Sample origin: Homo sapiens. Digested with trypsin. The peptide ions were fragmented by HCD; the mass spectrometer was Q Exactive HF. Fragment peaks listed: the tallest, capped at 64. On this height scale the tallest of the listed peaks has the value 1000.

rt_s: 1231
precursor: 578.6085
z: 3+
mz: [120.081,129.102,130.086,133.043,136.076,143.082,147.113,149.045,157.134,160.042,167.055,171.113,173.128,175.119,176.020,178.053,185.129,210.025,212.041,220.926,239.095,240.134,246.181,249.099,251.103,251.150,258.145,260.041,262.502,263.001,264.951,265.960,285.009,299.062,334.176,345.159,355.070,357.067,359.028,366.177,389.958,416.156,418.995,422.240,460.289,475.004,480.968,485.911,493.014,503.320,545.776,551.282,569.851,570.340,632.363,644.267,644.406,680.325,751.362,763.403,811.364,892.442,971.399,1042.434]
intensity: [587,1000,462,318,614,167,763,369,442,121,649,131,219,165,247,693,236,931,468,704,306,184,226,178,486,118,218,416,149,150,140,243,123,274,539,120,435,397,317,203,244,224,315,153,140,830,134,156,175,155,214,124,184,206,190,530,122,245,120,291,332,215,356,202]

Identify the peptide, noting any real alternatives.
- YDHLDPTEMEKVEK (confidence 99%)

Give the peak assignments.
y1-H2O = 129.102 | y1-NH3 = 130.086 | Imm-Y = 136.076 | y1 = 147.113 | a2 = 251.103 | y2-H2O = 258.145 | int(DHL) = 366.177 | b3 = 416.156 | y12^3+ = 485.911 | y4 = 503.320 | y9^2+ = 545.776 | y5 = 632.363 | b5 = 644.267 | y6 = 763.403 | y7 = 892.442